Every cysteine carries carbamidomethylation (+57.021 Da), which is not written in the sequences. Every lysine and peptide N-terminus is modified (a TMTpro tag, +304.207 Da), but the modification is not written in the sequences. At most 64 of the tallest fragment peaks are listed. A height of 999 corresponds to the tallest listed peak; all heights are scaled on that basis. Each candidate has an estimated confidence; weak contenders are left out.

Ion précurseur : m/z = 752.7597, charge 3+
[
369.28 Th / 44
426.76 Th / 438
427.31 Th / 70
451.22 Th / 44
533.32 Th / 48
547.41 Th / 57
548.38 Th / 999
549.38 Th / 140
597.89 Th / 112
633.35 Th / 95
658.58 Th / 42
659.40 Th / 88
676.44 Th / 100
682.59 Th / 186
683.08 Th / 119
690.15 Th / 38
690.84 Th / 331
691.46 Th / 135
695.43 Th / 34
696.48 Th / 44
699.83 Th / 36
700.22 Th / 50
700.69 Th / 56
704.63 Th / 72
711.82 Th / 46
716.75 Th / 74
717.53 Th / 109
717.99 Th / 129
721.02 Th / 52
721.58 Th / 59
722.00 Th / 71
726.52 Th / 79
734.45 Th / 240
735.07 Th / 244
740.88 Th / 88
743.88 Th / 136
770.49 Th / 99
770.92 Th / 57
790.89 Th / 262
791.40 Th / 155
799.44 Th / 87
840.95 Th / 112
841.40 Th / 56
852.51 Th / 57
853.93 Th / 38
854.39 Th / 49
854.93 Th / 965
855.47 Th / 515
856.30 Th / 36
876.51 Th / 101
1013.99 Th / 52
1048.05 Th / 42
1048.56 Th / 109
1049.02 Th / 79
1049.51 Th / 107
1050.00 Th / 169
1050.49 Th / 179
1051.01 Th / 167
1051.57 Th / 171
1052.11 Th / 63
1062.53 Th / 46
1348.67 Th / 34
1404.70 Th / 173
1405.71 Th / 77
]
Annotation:
y1: 451.22
y2: 548.38
y3: 676.44
y5: 876.51
y7: 1062.53
y11: 1404.70
b1^2+: 369.28
b2: 852.51
b2^2+: 426.76
b5^2+: 533.32
b6^2+: 597.89
b7^2+: 633.35
b8^2+: 690.84
b10^2+: 790.89
b11^2+: 854.93
y3-17: 659.40
b5-17: 1048.56
y2 M+1: 549.38
y11 M+1: 1405.71
Putative peptide: KDAAAEADEAQPK
ID confidence: confident, 99%
Molecular formula: C79[13C]21H165N19[15N]6O32; Explained intensity: 48%; Cleavages seen: 9 of 12; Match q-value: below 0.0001; Protein: Preprotein translocase subunit YajC (KY5_1301c, A0A291Q3N5); Precursor neutral mass: 2255.257 Da; Order not fixed by the main ion series: E9-A10

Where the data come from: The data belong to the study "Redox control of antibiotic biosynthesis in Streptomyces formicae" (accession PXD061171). The biological source of the sample is Streptomyces formicae. Experimental condition: material: whole-cell biomass; medium: SFM agar; time: 5 days growth. Enzymatic digestion was performed using trypsin. Mass spectrometer Orbitrap Eclipse, fragmentation CID. Low-resolution MS/MS; allow 0.5 m/z on fragment masses.